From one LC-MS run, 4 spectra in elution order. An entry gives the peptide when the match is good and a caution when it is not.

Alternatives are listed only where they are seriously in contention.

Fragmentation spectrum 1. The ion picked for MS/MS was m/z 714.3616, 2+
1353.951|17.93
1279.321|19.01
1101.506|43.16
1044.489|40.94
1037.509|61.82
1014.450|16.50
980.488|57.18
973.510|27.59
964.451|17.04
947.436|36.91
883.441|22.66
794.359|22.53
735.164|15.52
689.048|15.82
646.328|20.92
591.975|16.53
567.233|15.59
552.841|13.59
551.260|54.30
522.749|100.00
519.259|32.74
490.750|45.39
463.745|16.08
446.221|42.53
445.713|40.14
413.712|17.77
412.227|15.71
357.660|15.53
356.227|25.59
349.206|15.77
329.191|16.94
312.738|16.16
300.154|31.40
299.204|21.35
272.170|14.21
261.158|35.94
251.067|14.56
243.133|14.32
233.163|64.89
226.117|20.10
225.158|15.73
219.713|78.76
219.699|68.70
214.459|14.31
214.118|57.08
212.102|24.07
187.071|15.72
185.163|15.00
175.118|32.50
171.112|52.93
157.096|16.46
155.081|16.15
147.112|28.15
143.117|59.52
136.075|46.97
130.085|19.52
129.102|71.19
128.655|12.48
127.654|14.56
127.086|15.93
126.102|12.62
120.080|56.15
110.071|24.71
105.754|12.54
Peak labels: 175.118 y1+ +R, 272.170 y2+ +P, 329.191 y3+ +G, 646.328 y6+ +GLM[Oxidation], 445.713 y8++ +PM[Oxidation], 947.436 y9+ +G, 1044.489 y10+ +P, 522.749 y10++, 1101.506 y11+ +G, 551.260 y11++, 157.096 b2+ +GV, 214.118 b3+ +G, 412.227 y4-CH4SO+, 413.712 y8-CH4SO++, 883.441 y9-CH4SO+, 980.488 y10-CH4SO+, 490.750 y10-CH4SO++, 1037.509 y11-CH4SO+, 519.259 y11-CH4SO++, 129.102 a2+, 212.102 internal GPG
Likeliest peptide: GVGLGPGPM[Oxidation]GLM[Oxidation]GPR, probability 60%; alternatively GVGLGPGP[Oxidation]MGLM[Oxidation]GPR, probability 10%
The doubt is over which residue is modified.

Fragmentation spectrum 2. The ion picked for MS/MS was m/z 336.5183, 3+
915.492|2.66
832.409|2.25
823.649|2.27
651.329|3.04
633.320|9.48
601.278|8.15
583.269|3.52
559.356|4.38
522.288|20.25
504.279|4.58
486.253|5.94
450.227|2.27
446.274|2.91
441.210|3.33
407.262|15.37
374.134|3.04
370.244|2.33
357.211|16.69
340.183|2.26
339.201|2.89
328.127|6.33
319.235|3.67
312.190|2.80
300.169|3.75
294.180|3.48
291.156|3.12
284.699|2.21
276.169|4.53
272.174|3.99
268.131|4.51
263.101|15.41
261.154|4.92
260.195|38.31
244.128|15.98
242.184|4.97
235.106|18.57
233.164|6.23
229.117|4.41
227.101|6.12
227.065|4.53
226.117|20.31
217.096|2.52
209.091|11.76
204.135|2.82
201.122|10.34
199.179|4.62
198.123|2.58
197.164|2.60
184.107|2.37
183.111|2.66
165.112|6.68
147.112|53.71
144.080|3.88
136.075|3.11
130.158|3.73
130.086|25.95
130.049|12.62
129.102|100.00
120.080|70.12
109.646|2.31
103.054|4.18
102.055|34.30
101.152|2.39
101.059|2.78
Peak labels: 147.112 y1+ +K, 260.195 y2+ +L, 407.262 y3+ +F, 204.135 y3++, 522.288 y4+ +N[Deamidated], 651.329 y5+ +Q[Deamidated], 244.128 b2+ +KD, 357.211 b3+ +L, 486.253 b4+ +Q[Deamidated], 601.278 b5+ +N[Deamidated], 129.102 y1-H2O+, 130.086 y1-NH3+, 242.184 y2-H2O+, 504.279 y4-H2O+, 226.117 b2-H2O+, 227.101 b2-NH3+, 339.201 b3-H2O+, 340.183 b3-NH3+, 583.269 b5-H2O+, 201.122 internal DL-CO, 229.117 internal DL, 235.106 internal N[Deamidated]F-CO, 263.101 internal N[Deamidated]F, 120.080 imm(F)
Likeliest peptide: KDLQ[Deamidated]N[Deamidated]FLK, probability 99%
Elemental formula: C46H74N10O15

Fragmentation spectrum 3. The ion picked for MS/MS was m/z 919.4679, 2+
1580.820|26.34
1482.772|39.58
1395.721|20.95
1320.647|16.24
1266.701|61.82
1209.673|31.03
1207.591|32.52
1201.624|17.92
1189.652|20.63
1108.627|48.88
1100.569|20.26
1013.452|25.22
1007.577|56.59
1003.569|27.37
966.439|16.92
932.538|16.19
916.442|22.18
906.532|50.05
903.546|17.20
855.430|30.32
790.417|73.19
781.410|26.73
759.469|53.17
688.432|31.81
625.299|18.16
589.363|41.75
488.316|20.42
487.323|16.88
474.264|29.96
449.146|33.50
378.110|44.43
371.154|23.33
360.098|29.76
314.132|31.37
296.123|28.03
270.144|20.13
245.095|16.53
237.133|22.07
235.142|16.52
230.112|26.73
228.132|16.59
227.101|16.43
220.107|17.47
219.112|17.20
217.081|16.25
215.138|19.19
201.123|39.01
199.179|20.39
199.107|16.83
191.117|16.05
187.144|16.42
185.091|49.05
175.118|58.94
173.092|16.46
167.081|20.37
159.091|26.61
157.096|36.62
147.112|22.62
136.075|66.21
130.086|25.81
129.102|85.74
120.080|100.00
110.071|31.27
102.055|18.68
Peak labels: 175.118 y1+ +R, 488.316 y4+ +SIL, 589.363 y5+ +T, 688.432 y6+ +V, 759.469 y7+ +A, 906.532 y8+ +F, 1007.577 y9+ +T, 1108.627 y10+ +T, 1209.673 y11+ +T, 1266.701 y12+ +G, 1395.721 y13+ +Q[Deamidated], 1482.772 y14+ +S, 790.417 y15++ +P, 781.410 y15-H2O++, 230.112 a2+, 296.123 internal EPS-H2O, 314.132 internal EPS, 371.154 internal PSQ[Deamidated]G, 102.055 imm(E), 120.080 imm(F)
Likeliest peptide: QEPSQ[Deamidated]GTTTFAVTSILR via the M+1 peak, probability 50%; alternatively Q[Deamidated]EPSQ[Deamidated]GTTTFAVTSILR, probability 40%
The extra dalton could be deamidation or an isotope peak.

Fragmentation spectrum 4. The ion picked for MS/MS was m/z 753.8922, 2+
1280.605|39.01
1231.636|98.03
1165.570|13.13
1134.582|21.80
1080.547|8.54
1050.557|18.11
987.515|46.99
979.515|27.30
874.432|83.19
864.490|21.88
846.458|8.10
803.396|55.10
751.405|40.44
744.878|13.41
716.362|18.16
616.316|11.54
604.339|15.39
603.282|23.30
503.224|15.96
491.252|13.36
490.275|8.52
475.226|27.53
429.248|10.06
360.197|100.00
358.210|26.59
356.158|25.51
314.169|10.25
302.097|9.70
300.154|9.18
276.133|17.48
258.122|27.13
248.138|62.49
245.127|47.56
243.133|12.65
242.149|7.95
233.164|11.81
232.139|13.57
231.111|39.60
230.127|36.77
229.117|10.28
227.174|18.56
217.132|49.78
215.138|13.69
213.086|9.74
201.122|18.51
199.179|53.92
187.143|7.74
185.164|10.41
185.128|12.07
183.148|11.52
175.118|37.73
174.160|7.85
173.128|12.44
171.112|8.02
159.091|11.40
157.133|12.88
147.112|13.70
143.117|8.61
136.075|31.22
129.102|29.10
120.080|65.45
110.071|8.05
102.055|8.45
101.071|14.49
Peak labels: 175.118 y1+ +R, 232.139 y2+ +G, 360.197 y3+ +Q, 475.226 y4+ +N[Deamidated], 603.282 y5+ +Q, 716.362 y6+ +I, 803.396 y7+ +S, 874.432 y8+ +A, 987.515 y9+ +L, 1134.582 y10+ +F, 1231.636 y11+ +P, 616.316 y11++, 276.133 b2+ +QF, 258.122 b2-H2O+, 356.158 b3-NH3+, 503.224 b4-NH3+, 101.071 a1+, 248.138 a2+, 744.878 prec-H2O++, 157.133 internal LA-CO, 173.128 internal SI-CO, 185.128 internal LA, 201.122 internal SI, 217.132 internal FP-CO, 242.149 internal IQ, 245.127 internal FP, 358.210 internal PFL, 429.248 internal PFLA, 120.080 imm(F)
Likeliest peptide: QFPFLASIQN[Deamidated]QGR, probability 95%
Elemental formula: C68H103N19O20

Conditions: Source organism: Homo sapiens. Sample conditions: material: ancient dental calculus. Digestion enzyme: trypsin.